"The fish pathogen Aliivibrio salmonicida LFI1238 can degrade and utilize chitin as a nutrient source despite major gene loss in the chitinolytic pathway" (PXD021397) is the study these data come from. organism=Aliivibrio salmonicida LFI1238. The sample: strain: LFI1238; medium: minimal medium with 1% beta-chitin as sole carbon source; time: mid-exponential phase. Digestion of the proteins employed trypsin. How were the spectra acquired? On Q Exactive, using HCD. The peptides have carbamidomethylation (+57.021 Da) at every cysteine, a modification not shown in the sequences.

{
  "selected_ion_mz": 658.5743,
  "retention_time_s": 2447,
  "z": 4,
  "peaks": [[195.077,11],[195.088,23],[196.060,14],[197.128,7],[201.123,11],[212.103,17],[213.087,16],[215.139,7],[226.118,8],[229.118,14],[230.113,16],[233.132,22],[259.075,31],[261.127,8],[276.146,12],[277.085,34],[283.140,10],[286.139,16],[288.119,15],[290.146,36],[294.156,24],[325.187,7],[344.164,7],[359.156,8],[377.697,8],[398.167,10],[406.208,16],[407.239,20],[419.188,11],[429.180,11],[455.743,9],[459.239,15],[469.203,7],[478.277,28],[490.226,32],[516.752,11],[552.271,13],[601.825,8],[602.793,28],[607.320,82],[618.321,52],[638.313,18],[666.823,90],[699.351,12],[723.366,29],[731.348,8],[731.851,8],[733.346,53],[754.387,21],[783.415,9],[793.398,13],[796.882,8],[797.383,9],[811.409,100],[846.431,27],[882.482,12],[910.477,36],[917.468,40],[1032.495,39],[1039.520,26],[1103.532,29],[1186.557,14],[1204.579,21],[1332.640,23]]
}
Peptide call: HGVLAEFGVEM(+15.99)IGATADAIDKAEDR
Conf.: 99%
Elemental formula: C112H179N31O40S
Backbone bonds with an ion: 22 of 24
Taxon: Aliivibrio salmonicida
Peak identities: 290.146 = y2, 419.188 = y3, 490.226 = y4, 618.321 = y5, 733.346 = y6, 846.431 = y7, 917.468 = y8, 459.239 = y8++, 1032.495 = y9, 516.752 = y9++, 1103.532 = y10, 552.271 = y10++, 1204.579 = y11, 602.793 = y11++, 638.313 = y12++, 1332.640 = y13, 666.823 = y13++, 723.366 = y14++, 796.882 = y15++, 195.088 = b2, 294.156 = b3, 407.239 = b4, 478.277 = b5, 607.320 = b6, 754.387 = b7, 377.697 = b7++, 811.409 = b8, 406.208 = b8++, 910.477 = b9, 455.743 = b9++, 1039.520 = b10, 1186.557 = b11, 276.146 = b3-H2O, 793.398 = b8-H2O, 783.415 = a8, 882.482 = a9, 201.123 = internal VE-CO, 212.103 = internal GAT-H2O, 229.118 = internal VE, 230.113 = internal GAT, 233.132 = internal M(+15.99)I-CO, 259.075 = internal EM(+15.99)-H2O, 261.127 = internal M(+15.99)I, 277.085 = internal EM(+15.99), 286.139 = internal GVE, 288.119 = internal TAD, 359.156 = internal ATAD, 797.383 = y15++ M+1